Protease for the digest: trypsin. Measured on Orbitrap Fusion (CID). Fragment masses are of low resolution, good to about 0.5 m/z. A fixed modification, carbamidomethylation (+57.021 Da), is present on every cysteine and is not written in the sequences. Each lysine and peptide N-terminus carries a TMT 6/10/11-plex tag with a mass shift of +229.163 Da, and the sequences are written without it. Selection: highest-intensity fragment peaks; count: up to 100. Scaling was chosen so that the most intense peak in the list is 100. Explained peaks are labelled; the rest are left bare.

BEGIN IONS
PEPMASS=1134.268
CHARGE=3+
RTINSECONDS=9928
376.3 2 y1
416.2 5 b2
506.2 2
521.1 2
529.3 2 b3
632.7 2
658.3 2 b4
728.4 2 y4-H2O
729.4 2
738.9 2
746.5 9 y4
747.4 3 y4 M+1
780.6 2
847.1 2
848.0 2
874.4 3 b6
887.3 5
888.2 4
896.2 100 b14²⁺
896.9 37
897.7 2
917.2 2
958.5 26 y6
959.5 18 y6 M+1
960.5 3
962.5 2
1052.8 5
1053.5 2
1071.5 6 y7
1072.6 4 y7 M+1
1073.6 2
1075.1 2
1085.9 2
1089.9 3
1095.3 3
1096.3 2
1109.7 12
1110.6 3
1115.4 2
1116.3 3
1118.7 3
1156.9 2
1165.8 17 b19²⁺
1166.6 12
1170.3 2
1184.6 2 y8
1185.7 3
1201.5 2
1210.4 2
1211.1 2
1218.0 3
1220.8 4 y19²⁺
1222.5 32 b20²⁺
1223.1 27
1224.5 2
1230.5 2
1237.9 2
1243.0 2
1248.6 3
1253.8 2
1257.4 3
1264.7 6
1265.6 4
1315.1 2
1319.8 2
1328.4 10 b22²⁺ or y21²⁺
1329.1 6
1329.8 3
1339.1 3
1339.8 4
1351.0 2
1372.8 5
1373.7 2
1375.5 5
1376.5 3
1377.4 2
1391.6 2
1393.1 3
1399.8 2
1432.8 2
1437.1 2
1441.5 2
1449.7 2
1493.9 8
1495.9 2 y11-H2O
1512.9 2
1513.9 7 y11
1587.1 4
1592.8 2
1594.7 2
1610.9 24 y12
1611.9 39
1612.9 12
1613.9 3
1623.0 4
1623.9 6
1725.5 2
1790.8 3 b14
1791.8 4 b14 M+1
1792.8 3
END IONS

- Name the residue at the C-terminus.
  K, lysine.

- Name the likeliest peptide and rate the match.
  ADLESESFRPNLSDPSELLLPDQIEK
Confidence in the match: firm

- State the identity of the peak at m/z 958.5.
  The signal at m/z 958.5 is annotated y6: the last 6 residues (PDQIEK), charge 1+.